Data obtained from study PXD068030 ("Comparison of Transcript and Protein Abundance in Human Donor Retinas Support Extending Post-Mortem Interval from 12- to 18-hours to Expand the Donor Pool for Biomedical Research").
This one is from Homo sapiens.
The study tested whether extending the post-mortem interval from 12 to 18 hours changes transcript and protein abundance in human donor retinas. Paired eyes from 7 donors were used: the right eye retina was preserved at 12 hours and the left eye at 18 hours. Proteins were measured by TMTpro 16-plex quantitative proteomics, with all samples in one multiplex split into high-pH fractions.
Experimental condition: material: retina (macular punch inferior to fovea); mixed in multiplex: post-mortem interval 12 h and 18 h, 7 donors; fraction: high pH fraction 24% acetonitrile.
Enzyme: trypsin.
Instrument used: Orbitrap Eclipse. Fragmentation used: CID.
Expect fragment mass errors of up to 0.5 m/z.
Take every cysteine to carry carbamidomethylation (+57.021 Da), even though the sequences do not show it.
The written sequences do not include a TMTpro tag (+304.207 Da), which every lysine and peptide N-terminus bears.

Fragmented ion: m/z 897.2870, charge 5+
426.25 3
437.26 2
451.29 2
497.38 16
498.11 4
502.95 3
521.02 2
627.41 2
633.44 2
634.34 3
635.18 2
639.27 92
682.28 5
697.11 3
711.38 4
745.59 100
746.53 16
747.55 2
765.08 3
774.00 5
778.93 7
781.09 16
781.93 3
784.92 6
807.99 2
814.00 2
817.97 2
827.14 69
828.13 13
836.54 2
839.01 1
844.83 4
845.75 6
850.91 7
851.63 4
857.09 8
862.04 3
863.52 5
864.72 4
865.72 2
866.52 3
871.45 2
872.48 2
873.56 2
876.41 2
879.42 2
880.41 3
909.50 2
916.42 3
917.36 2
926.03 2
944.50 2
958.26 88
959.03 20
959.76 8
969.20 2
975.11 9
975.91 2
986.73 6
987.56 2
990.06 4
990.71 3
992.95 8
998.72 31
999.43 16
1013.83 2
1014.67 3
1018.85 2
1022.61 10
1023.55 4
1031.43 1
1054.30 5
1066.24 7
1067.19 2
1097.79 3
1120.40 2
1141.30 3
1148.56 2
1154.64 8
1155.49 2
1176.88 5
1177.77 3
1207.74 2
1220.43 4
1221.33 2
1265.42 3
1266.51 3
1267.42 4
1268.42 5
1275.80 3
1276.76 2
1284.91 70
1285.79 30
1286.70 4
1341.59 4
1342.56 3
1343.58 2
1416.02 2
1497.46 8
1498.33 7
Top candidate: EEASTSLPTKPTQGASSASEPQEAPPKPAEDK
Est. probability: 99%
Theoretical neutral mass: 4481.3920 Da
Mass error: +1.5 ppm
Matched intensity: 45%
Backbone bonds with an ion: 11 of 31
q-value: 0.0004
Protein: Putative lipid scramblase CLPTM1 (CLPTM1, O96005)
Neutral mass: 4481.399 Da
Peak identities: {"y1": 451.29, "b3": 634.34, "y8²⁺": 745.59, "y9²⁺": 781.09, "b10²⁺": 827.14, "y5": 863.52, "y12²⁺": 958.26, "b7": 1022.61, "b7 isotope": 1023.55, "b16²⁺": 1097.79, "b17²⁺": 1141.30, "y25³⁺": 1154.64, "b18²⁺": 1176.88, "b20²⁺": 1284.91, "b24²⁺": 1497.46}